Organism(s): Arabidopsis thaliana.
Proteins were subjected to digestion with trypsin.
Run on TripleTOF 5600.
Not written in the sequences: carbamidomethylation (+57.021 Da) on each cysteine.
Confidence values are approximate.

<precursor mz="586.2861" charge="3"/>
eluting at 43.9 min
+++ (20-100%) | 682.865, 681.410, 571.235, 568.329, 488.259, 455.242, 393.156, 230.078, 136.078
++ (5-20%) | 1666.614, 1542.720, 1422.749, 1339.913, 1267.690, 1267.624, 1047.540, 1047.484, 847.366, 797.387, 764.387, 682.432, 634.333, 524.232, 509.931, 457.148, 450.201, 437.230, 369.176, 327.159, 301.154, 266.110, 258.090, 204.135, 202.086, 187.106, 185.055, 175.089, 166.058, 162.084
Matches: {"DNYPCGQQLLIHNGK": "99%"}
Mods: only the fixed ones
Theoretical neutral mass: 1755.8363 Da
Mass error: +0.1 ppm
Precursor neutral mass: 1755.836 Da
Labelled peaks: 136.078 Imm-Y; 187.106 y2-NH3; 202.086 a2; 204.135 y2; 230.078 b2; 258.090 internal PC; 301.154 y3-NH3; 437.230 y4-H2O; 455.242 y4; 509.931 y13 3+; 568.329 y5; 571.235 internal PCGQQ; 634.333 y11 2+; 681.410 y6; 682.865 y12 2+; 764.387 y13 2+; 1267.690 y11